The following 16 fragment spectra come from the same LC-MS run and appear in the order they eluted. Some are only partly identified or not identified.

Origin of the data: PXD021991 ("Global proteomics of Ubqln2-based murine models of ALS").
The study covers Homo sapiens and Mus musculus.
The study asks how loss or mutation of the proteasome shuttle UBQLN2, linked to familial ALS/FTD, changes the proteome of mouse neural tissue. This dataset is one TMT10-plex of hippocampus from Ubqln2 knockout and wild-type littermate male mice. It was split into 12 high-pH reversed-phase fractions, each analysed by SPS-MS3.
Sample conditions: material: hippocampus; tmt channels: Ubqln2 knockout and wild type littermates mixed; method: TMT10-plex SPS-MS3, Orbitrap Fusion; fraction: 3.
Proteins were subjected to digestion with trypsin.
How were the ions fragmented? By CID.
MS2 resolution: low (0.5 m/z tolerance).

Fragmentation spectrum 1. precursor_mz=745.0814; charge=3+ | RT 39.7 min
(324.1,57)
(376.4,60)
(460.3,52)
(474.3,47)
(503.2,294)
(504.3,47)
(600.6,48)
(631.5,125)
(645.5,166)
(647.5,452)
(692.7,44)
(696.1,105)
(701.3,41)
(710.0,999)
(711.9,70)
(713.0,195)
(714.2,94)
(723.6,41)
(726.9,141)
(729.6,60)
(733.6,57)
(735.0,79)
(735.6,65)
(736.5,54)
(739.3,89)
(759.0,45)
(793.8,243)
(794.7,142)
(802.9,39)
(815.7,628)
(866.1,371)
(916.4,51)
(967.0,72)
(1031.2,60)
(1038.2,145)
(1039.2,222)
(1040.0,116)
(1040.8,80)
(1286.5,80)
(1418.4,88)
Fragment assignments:
* 376.4 = y1
* 647.5 = y4
* 324.1 = y4^2
* 815.7 = y6
* 1286.5 = y11
* 866.1 = y13^2
* 967.0 = y15^2
* 503.2 = b3
* 474.3 = b5^2
* 645.5 = b9^2
* 710.0 = b10^2
* 793.8 = b12^2
* 739.3 = p-18^3
* 504.3 = b3+i
Plausible peptides:
- (tmt)-ASDSK(tmt)PSSAEPAPSSK(tmt) (90%)
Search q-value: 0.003 | From protein: Brain acid soluble protein 1 (Basp1, Q91XV3)

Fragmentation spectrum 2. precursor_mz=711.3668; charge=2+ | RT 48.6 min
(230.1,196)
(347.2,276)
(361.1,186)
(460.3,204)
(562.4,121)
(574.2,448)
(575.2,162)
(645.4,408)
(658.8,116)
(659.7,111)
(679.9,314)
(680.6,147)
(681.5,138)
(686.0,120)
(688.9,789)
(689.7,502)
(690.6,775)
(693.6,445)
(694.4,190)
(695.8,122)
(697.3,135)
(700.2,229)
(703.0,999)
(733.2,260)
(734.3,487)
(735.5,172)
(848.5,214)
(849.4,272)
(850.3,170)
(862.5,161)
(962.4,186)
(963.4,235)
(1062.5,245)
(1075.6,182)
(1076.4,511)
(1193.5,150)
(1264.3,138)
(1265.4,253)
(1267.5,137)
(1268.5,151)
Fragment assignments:
* 347.2 = y3
* 574.2 = y5
* 689.7 = y6
* 962.4 = y9
* 361.1 = b1
* 460.3 = b2
* 733.2 = b5
* 848.5 = b6
* 1075.6 = b8
* 575.2 = y5+i
Plausible peptides:
- (tmt)-MVTGDN(deam)INTAR (85%)
- (tmt)-MVTGDNIN(deam)TAR (10%)
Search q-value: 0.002

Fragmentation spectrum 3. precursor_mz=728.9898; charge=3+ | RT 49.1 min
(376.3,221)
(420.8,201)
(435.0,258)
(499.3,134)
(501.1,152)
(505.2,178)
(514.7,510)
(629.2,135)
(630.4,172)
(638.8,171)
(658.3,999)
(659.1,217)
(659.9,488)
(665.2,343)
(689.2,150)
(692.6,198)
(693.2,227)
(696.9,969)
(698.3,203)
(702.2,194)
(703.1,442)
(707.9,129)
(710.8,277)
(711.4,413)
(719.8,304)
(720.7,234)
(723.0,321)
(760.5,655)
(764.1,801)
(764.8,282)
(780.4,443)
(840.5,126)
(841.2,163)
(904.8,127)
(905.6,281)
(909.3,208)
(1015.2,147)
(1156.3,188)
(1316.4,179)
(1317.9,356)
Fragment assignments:
* 376.3 = y1
* 505.2 = y2
* 665.2 = y3
* 780.4 = y4
* 909.3 = y5
* 1156.3 = y7
* 1316.4 = y8
* 764.1 = y10^2
* 658.3 = b3
* 435.0 = b5^2
* 514.7 = b6^2
* 703.1 = b9^2
* 760.5 = b10^2
* 904.8 = b12^2
* 629.2 = b8-18^2
* 630.4 = a3
* 840.5 = b11^2 or a5
* 723.0 = p-18^3
* 659.1 = b3+i
Plausible peptides:
- (tmt)-MC(cam)HPLC(cam)SC(cam)EDC(cam)EK(tmt) at M+1 (99%)
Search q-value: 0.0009 | From protein: Ankyrin repeat domain-containing protein 27 (Ankrd27, Q3UMR0)

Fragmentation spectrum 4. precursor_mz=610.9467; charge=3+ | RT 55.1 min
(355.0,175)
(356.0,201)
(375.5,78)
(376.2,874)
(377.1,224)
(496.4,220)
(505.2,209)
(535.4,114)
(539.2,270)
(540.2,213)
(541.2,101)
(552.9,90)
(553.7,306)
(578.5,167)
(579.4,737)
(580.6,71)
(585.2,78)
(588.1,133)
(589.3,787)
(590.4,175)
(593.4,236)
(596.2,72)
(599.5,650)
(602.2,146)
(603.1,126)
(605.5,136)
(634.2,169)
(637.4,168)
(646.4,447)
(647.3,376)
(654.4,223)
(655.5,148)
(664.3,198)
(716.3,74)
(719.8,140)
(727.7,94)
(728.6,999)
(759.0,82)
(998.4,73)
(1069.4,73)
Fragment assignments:
* 376.2 = y1
* 539.2 = y2
* 654.4 = y3
* 716.3 = b3
* 646.4 = b8^2
* 727.7 = b9^2
* 377.1 = y1+i
Plausible peptides:
- (tmt)-YYC(cam)NC(cam)DADYK(tmt) at M+1 (65%)
- (tmt)-YYC(cam)N(deam)C(cam)DADYK(tmt) (10%)
- something else (25%)

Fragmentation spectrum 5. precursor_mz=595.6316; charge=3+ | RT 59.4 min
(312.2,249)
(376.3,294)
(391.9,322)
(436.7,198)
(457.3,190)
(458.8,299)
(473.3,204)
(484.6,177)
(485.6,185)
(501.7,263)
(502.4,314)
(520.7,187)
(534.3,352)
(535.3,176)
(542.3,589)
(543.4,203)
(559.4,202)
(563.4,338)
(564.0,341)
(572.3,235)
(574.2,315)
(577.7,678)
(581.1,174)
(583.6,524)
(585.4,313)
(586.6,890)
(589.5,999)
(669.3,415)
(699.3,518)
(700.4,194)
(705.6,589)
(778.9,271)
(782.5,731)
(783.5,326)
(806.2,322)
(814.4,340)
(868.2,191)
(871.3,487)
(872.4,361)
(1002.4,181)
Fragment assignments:
* 312.2 = y2
* 814.4 = y6
* 871.3 = y7
* 436.7 = y7^2
* 1002.4 = y8
* 501.7 = y8^2
* 586.6 = y10^2
* 669.3 = b5
* 782.5 = b6
* 457.3 = b7^2
* 485.6 = b8^2
* 391.9 = y10^3 or b6^2
* 589.5 = p-18^3
* 783.5 = b6+i
Plausible peptides:
- (tmt)-STPPGLMGC(cam)DNIHR at M+1 (80%)
- something else (20%)

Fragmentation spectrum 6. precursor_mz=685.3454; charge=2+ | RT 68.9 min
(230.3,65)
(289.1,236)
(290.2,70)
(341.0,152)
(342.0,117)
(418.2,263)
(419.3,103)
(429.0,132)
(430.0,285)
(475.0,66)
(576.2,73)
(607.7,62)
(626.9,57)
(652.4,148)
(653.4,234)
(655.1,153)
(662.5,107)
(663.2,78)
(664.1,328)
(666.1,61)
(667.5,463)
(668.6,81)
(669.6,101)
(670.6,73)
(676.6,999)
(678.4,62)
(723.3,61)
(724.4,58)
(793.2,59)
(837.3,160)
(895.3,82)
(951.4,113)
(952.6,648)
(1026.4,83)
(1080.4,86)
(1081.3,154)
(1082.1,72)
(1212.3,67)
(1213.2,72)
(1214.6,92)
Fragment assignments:
* 289.1 = y2
* 418.2 = y3
* 793.2 = y6
* 475.0 = b2
* 576.2 = b3
* 723.3 = b4
* 951.4 = b6
* 1080.4 = b7
* 676.6 = p-17^2
* 419.3 = y3+i
Plausible peptides:
- (tmt)-NMTFIDENR at M+1 (98%)
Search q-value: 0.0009 | From protein: Translation factor Guf1, mitochondrial (Guf1, Q8C3X4)

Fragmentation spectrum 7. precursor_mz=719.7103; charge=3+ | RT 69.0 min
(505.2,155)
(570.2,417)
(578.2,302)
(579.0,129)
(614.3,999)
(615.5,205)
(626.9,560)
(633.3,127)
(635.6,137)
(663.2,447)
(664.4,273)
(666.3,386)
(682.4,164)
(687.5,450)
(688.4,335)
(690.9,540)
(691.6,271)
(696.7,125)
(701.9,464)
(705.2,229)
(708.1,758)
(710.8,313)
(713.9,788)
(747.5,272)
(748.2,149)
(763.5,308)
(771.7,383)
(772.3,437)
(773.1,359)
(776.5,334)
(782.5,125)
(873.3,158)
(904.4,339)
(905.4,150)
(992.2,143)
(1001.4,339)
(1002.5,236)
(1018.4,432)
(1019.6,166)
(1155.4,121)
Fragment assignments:
* 505.2 = y4
* 663.2 = y6
* 776.5 = y7
* 904.4 = y8
* 1018.4 = y9
* 1155.4 = y10
* 578.2 = y10^2
* 771.7 = y14^2
* 614.3 = b4
* 873.3 = b7
* 1001.4 = b8
* 570.2 = b9^2
* 626.9 = b10^2
* 690.9 = b11^2
* 747.5 = b12^2
* 633.3 = y11-18^2
* 615.5 = b4+i
* 905.4 = y8+i
* 1002.5 = b8+i
* 1019.6 = y9+i
Plausible peptides:
- (tmt)-VAVDTGTQHNQISAGC(cam)LR at M+1 (99%)
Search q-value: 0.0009

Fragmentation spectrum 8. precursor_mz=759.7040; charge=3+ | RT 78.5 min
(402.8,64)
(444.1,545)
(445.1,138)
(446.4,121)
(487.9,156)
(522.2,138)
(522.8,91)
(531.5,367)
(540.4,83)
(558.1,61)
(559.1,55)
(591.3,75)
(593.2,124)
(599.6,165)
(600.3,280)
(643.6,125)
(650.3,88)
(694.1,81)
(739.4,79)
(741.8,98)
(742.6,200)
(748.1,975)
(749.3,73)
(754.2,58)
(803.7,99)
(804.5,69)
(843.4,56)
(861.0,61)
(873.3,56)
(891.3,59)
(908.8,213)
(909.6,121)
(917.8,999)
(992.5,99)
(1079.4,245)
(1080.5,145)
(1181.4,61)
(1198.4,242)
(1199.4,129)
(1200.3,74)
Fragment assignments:
* 444.1 = y4
* 558.1 = y5
* 873.3 = y8
* 1198.4 = y11
* 600.3 = y11^2
* 643.6 = y12^2
* 593.2 = b3
* 650.3 = b4
* 402.8 = b6^2
* 891.3 = b7
* 992.5 = b8
* 1079.4 = b9
* 540.4 = b9^2
* 803.7 = b14^2
* 917.8 = b16^2
* 1181.4 = y11-17
* 694.1 = y13^2 or b12-18^2
* 445.1 = y4+i
* 1080.5 = b9+i
* 1199.4 = y11+i
Plausible peptides:
- (tmt)-SYLGPGSTSPLDNSNNPN(deam)GR (70%)
- something else (30%)

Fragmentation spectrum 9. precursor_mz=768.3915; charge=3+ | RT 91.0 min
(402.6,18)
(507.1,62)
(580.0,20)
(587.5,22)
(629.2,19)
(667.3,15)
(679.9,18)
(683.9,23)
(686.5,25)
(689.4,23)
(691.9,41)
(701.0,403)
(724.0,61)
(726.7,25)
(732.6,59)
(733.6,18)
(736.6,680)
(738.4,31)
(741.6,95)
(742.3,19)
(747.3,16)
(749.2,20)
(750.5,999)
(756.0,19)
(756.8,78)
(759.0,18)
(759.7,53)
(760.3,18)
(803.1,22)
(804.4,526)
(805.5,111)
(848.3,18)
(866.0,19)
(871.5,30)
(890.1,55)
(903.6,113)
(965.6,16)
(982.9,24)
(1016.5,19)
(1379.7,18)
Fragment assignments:
* 507.1 = y4
* 804.4 = y7
* 903.6 = y8
* 686.5 = b5
* 871.5 = b7
* 701.0 = b13^2
* 750.5 = b14^2
* 689.4 = y6-18
* 691.9 = b13-18^2
* 741.6 = b14-18^2
* 890.1 = b17-18^2
* 805.5 = y7+i
Plausible peptides:
- (tmt)-ASANLGQGSGSQLVPTVC(cam)N(deam)GR (85%)
- something else (15%)
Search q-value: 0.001 | From protein: Metabotropic glutamate receptor 2 (Grm2, Q14BI2)

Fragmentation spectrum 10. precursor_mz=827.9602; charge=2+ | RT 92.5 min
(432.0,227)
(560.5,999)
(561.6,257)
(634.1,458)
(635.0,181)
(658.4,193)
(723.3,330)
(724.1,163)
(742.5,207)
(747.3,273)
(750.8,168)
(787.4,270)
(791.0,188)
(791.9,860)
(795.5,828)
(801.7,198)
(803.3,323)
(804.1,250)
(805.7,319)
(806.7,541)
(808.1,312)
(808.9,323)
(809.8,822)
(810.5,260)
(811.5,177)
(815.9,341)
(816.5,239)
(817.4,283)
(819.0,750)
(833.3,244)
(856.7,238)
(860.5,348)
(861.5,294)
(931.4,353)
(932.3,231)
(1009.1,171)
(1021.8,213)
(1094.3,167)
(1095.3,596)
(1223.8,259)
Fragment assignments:
* 560.5 = y3
* 723.3 = y4
* 432.0 = b2
* 634.1 = b4
* 747.3 = b5
* 860.5 = b6
* 931.4 = b7
* 1094.3 = b8
* 561.6 = y3+i
* 635.0 = b4+i
* 724.1 = y4+i
* 932.3 = b7+i
Plausible peptides:
- (tmt)-SDSDLIAYPSK(tmt) at M+1 (99%)
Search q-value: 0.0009 | From protein: Ankyrin repeat and sterile alpha motif domain-containing protein 1B (Anks1b, Q8BIZ1)

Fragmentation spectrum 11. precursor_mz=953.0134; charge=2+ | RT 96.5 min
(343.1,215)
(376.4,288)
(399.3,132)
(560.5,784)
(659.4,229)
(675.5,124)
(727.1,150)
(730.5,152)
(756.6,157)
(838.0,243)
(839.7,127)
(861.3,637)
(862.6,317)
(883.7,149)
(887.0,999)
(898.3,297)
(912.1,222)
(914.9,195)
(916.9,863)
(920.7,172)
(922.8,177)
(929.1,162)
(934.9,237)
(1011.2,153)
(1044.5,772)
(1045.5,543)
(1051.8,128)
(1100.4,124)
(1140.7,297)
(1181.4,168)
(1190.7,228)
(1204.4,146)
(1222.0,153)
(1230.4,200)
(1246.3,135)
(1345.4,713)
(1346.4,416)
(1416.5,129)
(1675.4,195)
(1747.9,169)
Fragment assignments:
* 376.4 = y1
* 560.5 = y3
* 675.5 = y4
* 861.3 = y6
* 1246.3 = y10
* 343.1 = b1
* 659.4 = b4
* 730.5 = b5
* 1044.5 = b8
* 1230.4 = b10
* 1416.5 = b12
* 1345.4 = b11 or y11
* 1045.5 = b8+i
Plausible peptides:
- (tmt)-LGC(cam)VAAQN(deam)GEDAIK(tmt) (99%)
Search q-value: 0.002 | From protein: Protein kinase C epsilon type (Prkce, P16054)

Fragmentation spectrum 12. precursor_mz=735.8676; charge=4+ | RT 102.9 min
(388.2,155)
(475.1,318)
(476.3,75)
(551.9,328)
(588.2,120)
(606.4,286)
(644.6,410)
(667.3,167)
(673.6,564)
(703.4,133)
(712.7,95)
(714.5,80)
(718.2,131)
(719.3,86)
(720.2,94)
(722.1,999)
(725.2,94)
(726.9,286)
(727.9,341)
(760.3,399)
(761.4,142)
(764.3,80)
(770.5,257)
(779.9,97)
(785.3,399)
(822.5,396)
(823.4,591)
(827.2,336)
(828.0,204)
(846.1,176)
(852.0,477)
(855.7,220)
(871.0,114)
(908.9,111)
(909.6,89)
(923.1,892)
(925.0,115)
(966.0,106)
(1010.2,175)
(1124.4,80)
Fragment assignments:
* 388.2 = y4
* 475.1 = y5
* 588.2 = y6
* 703.4 = y7
* 760.3 = y8
* 1010.2 = y10
* 1124.4 = y11
* 827.2 = b13^2
* 551.9 = b13^3
* 908.9 = b14^2
* 606.4 = b14^3
* 966.0 = b15^2
* 673.6 = b16^3
* 785.3 = b19^3
* 852.0 = b21^3
* 871.0 = b22^3
* 644.6 = y12^2 or b15^3
* 727.9 = b11^2 or b17^3
* 923.1 = y9 or b24^3
* 476.3 = y5+i
* 761.4 = y8+i
Plausible peptides:
- (tmt)-N(deam)GLHRPVSTDFAQYNSYGDISGGVR (90%)
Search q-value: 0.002 | From protein: Actin-binding LIM protein 1 (Ablim1, Q8K4G5)

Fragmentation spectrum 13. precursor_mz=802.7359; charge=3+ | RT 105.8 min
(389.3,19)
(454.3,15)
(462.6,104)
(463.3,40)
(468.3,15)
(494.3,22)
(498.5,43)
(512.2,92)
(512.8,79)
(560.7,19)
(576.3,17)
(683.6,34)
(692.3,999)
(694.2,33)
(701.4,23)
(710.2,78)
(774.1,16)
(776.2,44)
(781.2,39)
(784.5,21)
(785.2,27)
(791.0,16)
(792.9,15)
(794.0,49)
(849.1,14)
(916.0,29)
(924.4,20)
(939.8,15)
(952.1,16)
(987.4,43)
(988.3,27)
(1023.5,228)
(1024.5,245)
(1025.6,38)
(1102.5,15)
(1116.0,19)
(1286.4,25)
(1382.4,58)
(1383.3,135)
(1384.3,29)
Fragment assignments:
* 576.3 = y4
* 987.4 = y7
* 494.3 = y7^2
* 692.3 = y11^2
* 694.2 = b4
* 924.4 = b6
* 462.6 = b6^2
* 1023.5 = b7
* 512.2 = b7^2
* 988.3 = y7+i
Plausible peptides:
- (tmt)-HTPETEVPPSNPWQNWTR at M+1 (75%)
- (tmt)-HTPETEVPPSN(deam)PWQNWTR (20%)

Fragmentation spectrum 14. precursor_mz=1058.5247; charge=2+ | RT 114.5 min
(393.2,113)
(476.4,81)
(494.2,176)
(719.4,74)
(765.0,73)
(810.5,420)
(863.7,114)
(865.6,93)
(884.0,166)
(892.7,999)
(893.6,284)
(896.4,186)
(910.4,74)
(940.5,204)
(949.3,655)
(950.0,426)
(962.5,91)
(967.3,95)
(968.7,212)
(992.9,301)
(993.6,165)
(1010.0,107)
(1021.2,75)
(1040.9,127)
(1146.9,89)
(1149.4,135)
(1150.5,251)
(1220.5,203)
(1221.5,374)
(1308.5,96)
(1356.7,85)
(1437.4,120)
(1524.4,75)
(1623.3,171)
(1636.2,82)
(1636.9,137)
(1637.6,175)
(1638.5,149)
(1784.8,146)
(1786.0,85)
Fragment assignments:
* 896.4 = y8
* 967.3 = y9
* 393.2 = b1
* 494.2 = b2
* 863.7 = b6
* 1220.5 = b11
* 1636.9 = b15
* 1021.2 = y10-17
* 476.4 = b2-18
* 1149.4 = b10 or y12-17
Plausible peptides:
- (tmt)-YTPSGQSGAAASESLFISN (90%)
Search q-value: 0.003 | From protein: Fructose-bisphosphate aldolase A (Aldoa, P05064)

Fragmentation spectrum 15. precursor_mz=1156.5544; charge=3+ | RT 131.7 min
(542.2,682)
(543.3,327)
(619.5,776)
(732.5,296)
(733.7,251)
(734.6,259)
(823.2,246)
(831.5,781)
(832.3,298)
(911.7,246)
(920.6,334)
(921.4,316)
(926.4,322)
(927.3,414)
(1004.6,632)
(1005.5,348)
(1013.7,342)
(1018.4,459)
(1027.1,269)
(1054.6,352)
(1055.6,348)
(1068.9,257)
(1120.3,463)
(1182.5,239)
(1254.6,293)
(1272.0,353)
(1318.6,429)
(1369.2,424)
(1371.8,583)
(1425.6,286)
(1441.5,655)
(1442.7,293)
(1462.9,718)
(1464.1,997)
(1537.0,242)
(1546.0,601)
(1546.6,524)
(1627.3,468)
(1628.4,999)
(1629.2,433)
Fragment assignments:
* 619.5 = y3
* 732.5 = y4
* 831.5 = y5
* 920.6 = y14^2
* 1013.7 = y16^2
* 1462.9 = y24^2
* 542.2 = b3
* 926.4 = b7
* 1054.6 = b8
* 1182.5 = b9
* 1318.6 = b22^2
* 1546.6 = b26^2
* 1537.0 = b26-18^2
* 911.7 = y14-18^2 or y14-17^2
* 1068.9 = y17-18^2 or y17-17^2
* 543.3 = b3+i
* 832.3 = y5+i
Plausible peptides:
- (tmt)-QLAPGMVQQMQSVC(cam)SDC(cam)NGEGEVINEK(tmt) at M+1 (70%)
- (tmt)-QLAPGMVQQMQSVC(cam)SDC(cam)N(deam)GEGEVINEK(tmt) (10%)
- something else (20%)

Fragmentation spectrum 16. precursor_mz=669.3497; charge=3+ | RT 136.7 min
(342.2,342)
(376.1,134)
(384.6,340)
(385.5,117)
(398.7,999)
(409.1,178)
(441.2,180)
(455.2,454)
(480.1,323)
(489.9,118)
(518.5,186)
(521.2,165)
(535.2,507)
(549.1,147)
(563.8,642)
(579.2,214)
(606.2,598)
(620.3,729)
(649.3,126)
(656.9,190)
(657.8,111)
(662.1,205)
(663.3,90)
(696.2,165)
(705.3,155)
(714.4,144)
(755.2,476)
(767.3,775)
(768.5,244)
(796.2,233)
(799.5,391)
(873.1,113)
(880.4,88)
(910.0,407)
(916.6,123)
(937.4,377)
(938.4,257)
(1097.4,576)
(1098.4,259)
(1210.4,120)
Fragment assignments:
* 409.1 = y3
* 480.1 = y4
* 579.2 = y5
* 767.3 = y7
* 880.4 = y8
* 441.2 = y8^2
* 937.4 = y9
* 1097.4 = y10
* 549.1 = y10^2
* 1210.4 = y11
* 606.2 = y11^2
* 342.2 = b4^2
* 796.2 = b5
* 398.7 = b5^2
* 455.2 = b6^2
* 535.2 = b7^2
* 563.8 = b8^2
* 620.3 = b9^2
* 714.4 = b11^2
* 799.5 = b13^2
* 873.1 = b14^2
* 916.6 = b15^2
* 649.3 = y6-17
* 705.3 = b11-18^2
* 768.5 = y7+i
* 938.4 = y9+i
* 1098.4 = y10+i
Plausible peptides:
- (tmt)-SHDNIIC(cam)GITSVAFSR (99%)
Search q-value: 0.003